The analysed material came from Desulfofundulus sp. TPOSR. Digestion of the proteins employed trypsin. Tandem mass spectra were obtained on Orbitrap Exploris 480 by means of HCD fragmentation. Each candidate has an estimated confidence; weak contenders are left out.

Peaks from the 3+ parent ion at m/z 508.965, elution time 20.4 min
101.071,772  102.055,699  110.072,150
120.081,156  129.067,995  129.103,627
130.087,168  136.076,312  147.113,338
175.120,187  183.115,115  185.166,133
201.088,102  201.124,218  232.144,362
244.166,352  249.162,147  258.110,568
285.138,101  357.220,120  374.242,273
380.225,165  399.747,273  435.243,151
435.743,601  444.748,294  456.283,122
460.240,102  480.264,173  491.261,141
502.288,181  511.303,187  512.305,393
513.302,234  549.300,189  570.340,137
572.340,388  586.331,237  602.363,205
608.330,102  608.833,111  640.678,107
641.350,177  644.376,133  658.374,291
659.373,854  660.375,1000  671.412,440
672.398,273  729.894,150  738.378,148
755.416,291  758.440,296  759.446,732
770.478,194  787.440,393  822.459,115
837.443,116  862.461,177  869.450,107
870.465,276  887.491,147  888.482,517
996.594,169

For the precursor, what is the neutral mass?
From (m/z − 1.00728) × 3 we get 1523.873 Da.

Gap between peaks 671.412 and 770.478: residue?
Gap 99.066: valine (V), residue mass 99.068.

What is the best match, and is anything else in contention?
1. KVEVNGQVVNLTPK	99%

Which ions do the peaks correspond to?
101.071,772 [imm. Q]  102.055,699 [imm. E]  110.072,150 [?]
120.081,156 [?]  129.067,995 [?]  129.103,627 [y1-H2O+]
130.087,168 [y1-NH3+]  136.076,312 [?]  147.113,338 [y1+]
175.120,187 [?]  183.115,115 [?]  185.166,133 [?]
201.088,102 [?]  201.124,218 [?]  232.144,362 [?]
244.166,352 [y2+]  249.162,147 [?]  258.110,568 [?]
285.138,101 [?]  357.220,120 [b3+]  374.242,273 [?]
380.225,165 [?]  399.747,273 [?]  435.243,151 [?]
435.743,601 [?]  444.748,294 [?]  456.283,122 [b4+]
460.240,102 [?]  480.264,173 [?]  491.261,141 [?]
502.288,181 [?]  511.303,187 [?]  512.305,393 [?]
513.302,234 [?]  549.300,189 [?]  570.340,137 [?]
572.340,388 [y5+]  586.331,237 [?]  602.363,205 [?]
608.330,102 [?]  608.833,111 [?]  640.678,107 [?]
641.350,177 [?]  644.376,133 [?]  658.374,291 [?]
659.373,854 [?]  660.375,1000 [?]  671.412,440 [y6+]
672.398,273 [?]  729.894,150 [?]  738.378,148 [b7-NH3+]
755.416,291 [b7+]  758.440,296 [?]  759.446,732 [?]
770.478,194 [y7+]  787.440,393 [?]  822.459,115 [?]
837.443,116 [b8-NH3+]  862.461,177 [?]  869.450,107 [?]
870.465,276 [?]  887.491,147 [?]  888.482,517 [?]
996.594,169 [?]

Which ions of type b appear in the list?
b3, b4 and b7.

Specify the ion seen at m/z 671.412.
The signal at m/z 671.412 corresponds to y6+, namely the last 6 residues (VNLTPK), charge 1+.

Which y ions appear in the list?
y1, y2, y5, y6 and y7.